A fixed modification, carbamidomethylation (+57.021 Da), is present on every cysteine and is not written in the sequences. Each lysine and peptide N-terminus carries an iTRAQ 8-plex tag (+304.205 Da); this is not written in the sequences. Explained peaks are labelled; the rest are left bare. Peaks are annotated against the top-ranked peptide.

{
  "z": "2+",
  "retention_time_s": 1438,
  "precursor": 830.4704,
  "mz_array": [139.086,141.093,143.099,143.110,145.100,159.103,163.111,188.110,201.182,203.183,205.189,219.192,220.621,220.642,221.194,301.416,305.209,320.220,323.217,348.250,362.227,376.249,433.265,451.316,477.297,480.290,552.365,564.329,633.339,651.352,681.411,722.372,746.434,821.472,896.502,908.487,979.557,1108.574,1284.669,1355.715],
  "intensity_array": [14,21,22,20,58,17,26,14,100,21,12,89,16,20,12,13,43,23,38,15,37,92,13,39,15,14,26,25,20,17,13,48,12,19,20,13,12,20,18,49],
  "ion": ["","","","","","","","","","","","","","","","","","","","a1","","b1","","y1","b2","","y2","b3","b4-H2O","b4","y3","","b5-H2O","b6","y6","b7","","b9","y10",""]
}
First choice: ATSSLGSAETK, probability 0.99
Precursor mass error: -2.3 ppm
Share of listed intensity explained: 33%
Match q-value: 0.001
Observed mass: 1658.926 Da
Stretches of unproven order: none

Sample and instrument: Taxonomy: Penaeus vannamei. The sample: material: hepatopancreas; treatment: white spot syndrome virus infection; time: 12 h post infection. Peptides were generated by digestion with trypsin. Measured on Q Exactive HF.